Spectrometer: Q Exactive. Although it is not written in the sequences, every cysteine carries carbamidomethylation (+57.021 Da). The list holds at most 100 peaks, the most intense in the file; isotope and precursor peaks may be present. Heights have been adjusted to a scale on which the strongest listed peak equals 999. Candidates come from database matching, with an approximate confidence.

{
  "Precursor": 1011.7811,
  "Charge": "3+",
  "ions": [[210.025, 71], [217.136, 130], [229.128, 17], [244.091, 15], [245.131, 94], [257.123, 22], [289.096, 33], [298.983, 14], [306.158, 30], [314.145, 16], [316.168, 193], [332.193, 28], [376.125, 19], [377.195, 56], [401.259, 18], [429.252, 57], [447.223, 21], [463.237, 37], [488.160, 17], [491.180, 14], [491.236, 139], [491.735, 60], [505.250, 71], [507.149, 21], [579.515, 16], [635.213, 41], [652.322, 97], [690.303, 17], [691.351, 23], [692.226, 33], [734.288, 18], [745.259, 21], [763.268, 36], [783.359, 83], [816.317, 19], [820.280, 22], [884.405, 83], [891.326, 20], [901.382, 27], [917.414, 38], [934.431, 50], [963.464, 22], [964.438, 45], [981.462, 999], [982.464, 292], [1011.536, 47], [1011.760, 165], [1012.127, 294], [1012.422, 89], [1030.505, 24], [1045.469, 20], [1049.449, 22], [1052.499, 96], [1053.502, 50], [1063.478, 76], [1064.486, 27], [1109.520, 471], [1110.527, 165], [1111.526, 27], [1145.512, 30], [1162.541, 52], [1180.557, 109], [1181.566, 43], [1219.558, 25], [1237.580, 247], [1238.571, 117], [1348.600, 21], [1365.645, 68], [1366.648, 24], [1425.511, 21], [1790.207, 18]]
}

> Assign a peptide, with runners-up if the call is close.
* MIALFDNEEVGSDSCQGAGAPTMFQAMR [0.99]

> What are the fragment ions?
- a2, 217.14
- internal NE, 244.09
- b2, 245.13
- internal QGA, 257.12
- internal CQ, 289.10
- y2, 306.16
- internal QGAG, 314.15
- b3, 316.17
- internal ALF, 332.19
- internal SCQ, 376.13
- y3, 377.20
- a4, 401.26
- b4, 429.25
- internal ALFD, 447.22
- internal DNEE, 488.16
- y8^2, 491.24
- y8^2+i, 491.74
- y4, 505.25
- y5, 652.32
- b6, 691.35
- y6, 783.36
- y7, 884.41
- b8, 934.43
- y8-17, 964.44
- y8, 981.46
- y8+i, 982.46
- b9-18, 1045.47
- y9, 1052.50
- y9+i, 1053.50
- b9, 1063.48
- b9+i, 1064.49
- y10, 1109.52
- y10+i, 1110.53
- y10+2i, 1111.53
- b10-17, 1145.51
- b10, 1162.54
- y11, 1180.56
- y11+i, 1181.57
- b11, 1219.56
- y12, 1237.58
- y12+i, 1238.57
- y13-17, 1348.60
- y13, 1365.65
- y13+i, 1366.65